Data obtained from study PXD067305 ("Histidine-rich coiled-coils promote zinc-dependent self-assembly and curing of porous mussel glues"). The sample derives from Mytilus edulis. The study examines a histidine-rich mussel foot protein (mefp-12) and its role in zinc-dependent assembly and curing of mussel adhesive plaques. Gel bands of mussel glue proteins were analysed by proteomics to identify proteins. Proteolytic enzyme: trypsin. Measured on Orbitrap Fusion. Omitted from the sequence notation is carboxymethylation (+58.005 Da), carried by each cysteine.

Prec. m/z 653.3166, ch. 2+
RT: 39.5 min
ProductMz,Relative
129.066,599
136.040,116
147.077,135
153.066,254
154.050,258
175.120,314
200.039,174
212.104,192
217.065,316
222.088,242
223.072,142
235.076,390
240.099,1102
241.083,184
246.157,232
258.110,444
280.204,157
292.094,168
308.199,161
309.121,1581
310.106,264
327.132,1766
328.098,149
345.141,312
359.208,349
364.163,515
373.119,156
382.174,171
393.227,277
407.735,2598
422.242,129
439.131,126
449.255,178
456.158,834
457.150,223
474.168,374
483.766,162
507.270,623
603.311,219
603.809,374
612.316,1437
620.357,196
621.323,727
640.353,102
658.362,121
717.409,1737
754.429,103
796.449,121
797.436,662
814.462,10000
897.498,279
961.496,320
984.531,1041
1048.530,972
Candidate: EQSM(ox)PPINFAR
ID confidence: confident
Formula: C56H88N16O18S | Calculated monoisotopic mass: 1304.6183 Da | Precursor mass error: +0.2 ppm | Intensity explained: 74% | Bonds covered: 9 of 10 | Taxon: Mytilus edulis | Stretches of unproven order: E1-Q2
Peak identities:
ion	m/z
y1	175.120
int(SM(ox)-H2O)	217.065
int(SM(ox))	235.076
b2-H2O	240.099
b2-NH3	241.083
y2	246.157
b2	258.110
int(PPI)	308.199
b3-H2O	327.132
b3	345.141
y6 2+	359.208
y3	393.227
y7 2+	407.735
int(PPIN)	422.242
b4-H2O	474.168
y4	507.270
y5	620.357
parent-CH4SO 2+	621.323
int(PPINFA)	640.353
y6	717.409
y7-NH3	797.436
y7	814.462
y8-CH4SO	897.498
y8	961.496
y9-CH4SO	984.531
y9	1048.530